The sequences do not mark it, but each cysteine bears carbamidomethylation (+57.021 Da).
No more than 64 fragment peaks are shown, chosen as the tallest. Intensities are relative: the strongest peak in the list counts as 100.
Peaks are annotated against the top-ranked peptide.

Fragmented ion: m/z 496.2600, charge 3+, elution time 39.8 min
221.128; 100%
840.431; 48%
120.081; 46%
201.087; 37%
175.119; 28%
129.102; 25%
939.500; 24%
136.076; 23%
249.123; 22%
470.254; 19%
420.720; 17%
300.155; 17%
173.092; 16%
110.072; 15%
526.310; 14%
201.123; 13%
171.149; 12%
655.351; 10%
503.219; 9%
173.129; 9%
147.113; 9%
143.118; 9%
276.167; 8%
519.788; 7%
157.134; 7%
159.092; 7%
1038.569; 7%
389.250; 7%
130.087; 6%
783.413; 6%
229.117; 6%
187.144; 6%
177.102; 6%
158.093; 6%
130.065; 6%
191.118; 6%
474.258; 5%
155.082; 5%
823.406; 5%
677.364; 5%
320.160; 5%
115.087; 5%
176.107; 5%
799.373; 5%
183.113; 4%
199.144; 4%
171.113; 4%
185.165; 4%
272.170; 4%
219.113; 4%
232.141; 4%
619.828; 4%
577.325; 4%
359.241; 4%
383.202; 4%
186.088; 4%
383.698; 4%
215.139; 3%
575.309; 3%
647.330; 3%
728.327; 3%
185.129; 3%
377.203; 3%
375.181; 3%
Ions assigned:
mz,ion
175.119,y1 +R
276.167,y2 +T
389.250,y3 +I
526.310,y4 +H
655.351,y5 +E
783.413,y6 +Q
840.431,y7 +G
420.720,y7++
939.500,y8 +V
470.254,y8++
1038.569,y9 +V
519.788,y9++
619.828,y11++ +AE
249.123,b2 +TF
320.160,b3 +A
158.093,y1-NH3
383.202,y6-H2O++
383.698,y6-NH3++
823.406,y7-NH3
575.309,y10-H2O++
221.128,a2
171.149,int(VV-CO)
173.092,int(AE-CO)
186.088,int(GQ)
187.144,int(IT-CO)
191.118,int(FA-CO)
199.144,int(VV)
201.087,int(AE)
201.123,int(EV-CO)
215.139,int(IT)
219.113,int(FA)
229.117,int(EV)
300.155,int(AEV)
110.072,Imm-H
120.081,Imm-F
Likeliest peptide: TFAEVVGQEHITR, confident
Molecular formula: C65H103N19O21 | Precursor mass error: +0.4 ppm | Bonds covered: 11 of 12 | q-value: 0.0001

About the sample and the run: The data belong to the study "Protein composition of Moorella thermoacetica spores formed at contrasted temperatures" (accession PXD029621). Sample: Moorella thermoacetica ATCC 39073. Sample details: strain: ATCC 39073; material: spores; treatment: sporulation at 55 °C; medium: meat liver agar; extract: total spore protein extract. The enzyme used for digestion was trypsin. Note that the data were acquired on Exactive Plus with HCD fragmentation.